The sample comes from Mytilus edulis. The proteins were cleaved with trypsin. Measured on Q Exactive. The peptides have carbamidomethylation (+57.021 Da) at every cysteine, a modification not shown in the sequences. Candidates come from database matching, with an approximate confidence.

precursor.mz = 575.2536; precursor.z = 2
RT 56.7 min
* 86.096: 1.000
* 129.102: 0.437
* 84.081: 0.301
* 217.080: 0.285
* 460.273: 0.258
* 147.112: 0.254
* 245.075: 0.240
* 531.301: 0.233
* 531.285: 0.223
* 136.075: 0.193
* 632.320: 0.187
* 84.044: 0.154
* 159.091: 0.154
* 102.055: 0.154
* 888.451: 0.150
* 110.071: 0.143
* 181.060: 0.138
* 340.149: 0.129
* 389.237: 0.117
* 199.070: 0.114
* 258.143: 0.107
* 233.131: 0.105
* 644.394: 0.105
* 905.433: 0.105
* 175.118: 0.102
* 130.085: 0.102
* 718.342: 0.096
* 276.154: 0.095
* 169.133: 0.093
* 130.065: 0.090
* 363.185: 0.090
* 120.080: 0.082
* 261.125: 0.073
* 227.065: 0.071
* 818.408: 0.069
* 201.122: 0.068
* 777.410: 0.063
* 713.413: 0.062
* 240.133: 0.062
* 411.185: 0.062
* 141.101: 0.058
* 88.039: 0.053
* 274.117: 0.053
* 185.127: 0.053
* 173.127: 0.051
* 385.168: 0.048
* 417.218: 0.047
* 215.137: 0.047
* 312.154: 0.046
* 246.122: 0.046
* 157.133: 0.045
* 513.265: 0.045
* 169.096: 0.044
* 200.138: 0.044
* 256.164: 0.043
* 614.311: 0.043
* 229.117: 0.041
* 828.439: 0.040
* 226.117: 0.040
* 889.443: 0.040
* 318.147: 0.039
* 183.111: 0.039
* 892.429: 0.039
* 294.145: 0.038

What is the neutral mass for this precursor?
1148.493 Da, which is the difference m/z − 1.00728 multiplied by 2.

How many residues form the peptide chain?
10 amino acid residues.

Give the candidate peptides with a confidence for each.
DESWTPATDK
Est. probability: 0.99

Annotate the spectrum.
| m/z | ion |
|---|---|
| 147.112 | y1+ |
| 363.185 | y3+ |
| 632.320 | y6+ |
| 905.433 | y8+ |
| 245.075 | b2+ |
| 129.102 | y1-H2O+ |
| 130.085 | y1-NH3+ |
| 513.265 | y5-H2O+ |
| 614.311 | y6-H2O+ |
| 227.065 | b2-H2O+ |
| 88.039 | a1+ |
| 217.080 | a2+ |
| 385.168 | int. PATD |
| 84.044 | imm(E-H2O) |
| 84.081 | imm(K-NH3) |
| 102.055 | imm(E) |
| 159.091 | imm(W) |

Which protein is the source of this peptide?
Uncharacterized protein (MEDL_17980, A0A8S3R5Y1), residues 99 to 108.

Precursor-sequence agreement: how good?
Theoretical m/z 575.2566; mass error -5.2 ppm.

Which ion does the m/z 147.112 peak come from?
The ion observed at m/z 147.112 is y1+. It represents the last residue (K), charge 1+.

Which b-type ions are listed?
b2.